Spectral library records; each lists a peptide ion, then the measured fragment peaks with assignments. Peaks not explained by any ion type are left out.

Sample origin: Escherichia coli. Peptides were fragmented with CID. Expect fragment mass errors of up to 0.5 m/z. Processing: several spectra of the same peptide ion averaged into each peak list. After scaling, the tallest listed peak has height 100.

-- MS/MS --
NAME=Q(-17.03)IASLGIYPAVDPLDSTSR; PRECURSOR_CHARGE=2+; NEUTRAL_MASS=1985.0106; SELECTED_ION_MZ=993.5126
450.3 (4) y4
478.2 (5) b5-H2O
496.1 (5) b5
535.3 (5) b6-H2O
553.2 (23) b6
554.3 (8) b6 13C
565.3 (2) y5
638.2 (7) a7
648.3 (2) b7-H2O
666.2 (73) b7
667.2 (31) b7 13C
775.5 (13) y7
776.5 (6) y7 13C
802.5 (7) y15^2
829.3 (79) b8
830.3 (43) b8 13C
846.4 (8) y16^2
890.4 (69) y8
891.5 (34) y8 13C
1060.4 (2) y10
1096.3 (48) b11
1097.4 (39) b11 13C
1139.5 (4) y11-H2O
1157.5 (100) y11
1158.6 (68) y11 13C
1302.6 (3) y12-H2O
1320.6 (85) y12
1321.6 (72) y12 13C
1490.7 (7) y14
1491.7 (7) y14 13C
Confidence: 0.99